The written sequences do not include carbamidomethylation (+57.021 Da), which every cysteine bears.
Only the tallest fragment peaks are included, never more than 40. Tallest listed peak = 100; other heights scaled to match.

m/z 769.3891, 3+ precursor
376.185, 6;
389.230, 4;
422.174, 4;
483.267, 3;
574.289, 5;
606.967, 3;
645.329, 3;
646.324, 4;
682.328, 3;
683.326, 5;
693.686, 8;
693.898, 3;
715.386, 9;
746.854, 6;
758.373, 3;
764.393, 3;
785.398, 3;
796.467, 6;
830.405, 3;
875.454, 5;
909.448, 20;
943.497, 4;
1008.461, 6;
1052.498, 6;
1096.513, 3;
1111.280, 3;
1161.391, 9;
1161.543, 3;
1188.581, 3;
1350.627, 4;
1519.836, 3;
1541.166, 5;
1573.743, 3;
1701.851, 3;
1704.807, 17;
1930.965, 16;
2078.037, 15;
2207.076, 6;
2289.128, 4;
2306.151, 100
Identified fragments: {"715.386": "y6", "943.497": "y8 +EV", "1704.807": "y15", "909.448": "y16 2+ +L", "1930.965": "y17 +L", "2078.037": "y18 +F", "2207.076": "y19 +E", "376.185": "b3 +VEF", "682.328": "b12 2+", "746.854": "b13 2+ +E", "683.326": "y12-NH3 2+", "1573.743": "b14-H2O", "2306.151": "precursor"}
Top hit: VEFLLNAHSSKDEVQNAVQR, carrying a sodium ion in place of a proton (+21.982 Da) at an undetermined site
ID confidence: 0.40
Observed mass: 2305.145 Da

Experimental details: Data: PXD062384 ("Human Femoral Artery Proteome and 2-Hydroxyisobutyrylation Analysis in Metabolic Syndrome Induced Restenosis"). This sample is of Homo sapiens origin. The enzyme used for digestion was trypsin. Tandem mass spectra were obtained on timsTOF Pro. Fragments with a clear isotope pattern were recalculated as singly charged ions.